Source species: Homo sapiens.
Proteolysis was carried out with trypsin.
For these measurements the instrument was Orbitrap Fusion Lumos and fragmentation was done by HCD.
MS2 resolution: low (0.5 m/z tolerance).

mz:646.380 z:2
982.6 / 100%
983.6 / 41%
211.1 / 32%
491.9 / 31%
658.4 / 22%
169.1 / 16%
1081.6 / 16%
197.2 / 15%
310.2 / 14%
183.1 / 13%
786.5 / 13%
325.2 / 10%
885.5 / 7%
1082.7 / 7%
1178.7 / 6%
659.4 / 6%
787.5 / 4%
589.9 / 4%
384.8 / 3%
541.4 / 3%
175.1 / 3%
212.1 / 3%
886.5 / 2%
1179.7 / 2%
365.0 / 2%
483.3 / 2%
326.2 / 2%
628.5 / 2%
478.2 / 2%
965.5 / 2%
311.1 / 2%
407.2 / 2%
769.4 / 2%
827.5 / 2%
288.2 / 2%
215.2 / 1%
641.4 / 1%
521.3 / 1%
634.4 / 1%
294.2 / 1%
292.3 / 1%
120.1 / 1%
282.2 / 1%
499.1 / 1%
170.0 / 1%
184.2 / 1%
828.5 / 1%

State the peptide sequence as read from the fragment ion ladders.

Neutral mass 1290.745 Da (precursor m/z 646.380, 2+).

Reading the y ions from the C-terminus, with water plus a proton (19.018) as the start:
y1 175.1: +156.1 = R
y2 288.2: +113.1 = L/I
y ion 658.4: +370.2 = a stretch that the mass alone does not identify
y ion 786.5: +128.1 = K/Q
y ion 885.5: +99.0 = V
y ion 982.6: +97.1 = P
y ion 1081.6: +99.0 = V
y ion 1178.7: +97.1 = P
Step from the last y ion to MH+: 113.1 = L/I

b ladder from the N-terminus, baseline proton = 1.007:
b2 211.1: +210.1 = a gap that may be L/I + P (this step gives no order)
b3 310.2: +99.1 = V
b ion 634.4: +324.2 = a stretch that the mass alone does not identify

Partial sequence: LPVPV(K/Q)[gap 370.2]LR. Mass does not tell L from I, so L stands for either.

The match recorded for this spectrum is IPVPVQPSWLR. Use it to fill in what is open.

The gap of 370.2 is PSW, calculated 370.164.
The whole peptide comes to 1290.745 Da, against 1290.745 measured.

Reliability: very high
Identified fragments: y8 = 982.6; y8 iso1 = 983.6; b2 = 211.1; y8^2 = 491.9; y5 = 658.4; y9 = 1081.6; b3 = 310.2; a2 = 183.1; y6 = 786.5; y7 = 885.5; y9 iso1 = 1082.7; y10 = 1178.7; y5 iso1 = 659.4; y6 iso1 = 787.5; y10^2 = 589.9; y6-18^2 = 384.8; y9^2 = 541.4; y1 = 175.1; y7 iso1 = 886.5; y10 iso1 = 1179.7; y2 = 288.2; b6 = 634.4; a3 = 282.2